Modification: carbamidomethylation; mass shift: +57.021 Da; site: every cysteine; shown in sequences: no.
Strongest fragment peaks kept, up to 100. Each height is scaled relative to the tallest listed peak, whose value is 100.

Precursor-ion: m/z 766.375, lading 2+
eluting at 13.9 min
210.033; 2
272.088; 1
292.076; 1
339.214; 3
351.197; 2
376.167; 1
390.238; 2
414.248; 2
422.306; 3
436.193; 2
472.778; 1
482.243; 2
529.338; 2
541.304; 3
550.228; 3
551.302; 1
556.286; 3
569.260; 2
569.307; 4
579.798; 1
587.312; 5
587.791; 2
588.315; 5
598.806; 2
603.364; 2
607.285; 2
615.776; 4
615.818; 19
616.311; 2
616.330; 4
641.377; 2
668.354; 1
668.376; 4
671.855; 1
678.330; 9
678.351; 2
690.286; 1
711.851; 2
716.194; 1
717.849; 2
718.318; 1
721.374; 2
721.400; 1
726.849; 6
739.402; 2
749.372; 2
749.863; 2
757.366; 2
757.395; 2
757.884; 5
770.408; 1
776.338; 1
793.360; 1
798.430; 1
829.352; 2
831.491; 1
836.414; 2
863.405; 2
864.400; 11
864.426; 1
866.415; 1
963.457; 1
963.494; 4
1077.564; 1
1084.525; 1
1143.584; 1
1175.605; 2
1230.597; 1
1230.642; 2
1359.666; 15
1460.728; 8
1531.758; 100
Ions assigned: y3 +CEK = 436.193, y4 +N = 550.228, y5 +K = 678.330, y6 +D = 793.360, y7 +A = 864.400, y8 +V = 963.457, y8^2 = 482.243, y10^2 +PI = 587.312, y11 +G = 1230.597, y11^2 = 615.818, y12 +E = 1359.666, y13 +T = 1460.728, b6 = 569.307, b7 +V = 668.354, b8 +A = 739.402, y6-17 = 776.338, b8-18 = 721.400, b9-18 = 836.414, a6 = 541.304, parent-18^2 = 757.366, parent = 1531.758
Candidates:
* ATEGPIVADKNCEK (confident, 99%)
PTMs: only the fixed ones
Chemical formula: C63H106N18O24S
Matched intensity: 65%
Bonds covered: 10 of 13
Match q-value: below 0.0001
Observed mass: 1530.735 Da
Stretches of unproven order: P5-I6, C12-K14

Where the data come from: The origin of the sample is Arabidopsis thaliana. Seedling proteins extracted in sucrose/Tris buffer, anti-GFP magnetic bead immunoprecipitation, DTT reduction, iodoacetamide alkylation, trypsin digestion; Easy-nLC 1200 coupled to timsTOF Pro LC-MS/MS. Sample details: material: seedlings; time: 10 days; extract: anti-GFP immunoprecipitation. The digest was prepared with trypsin. Instrument and fragmentation method: timsTOF Pro, CID.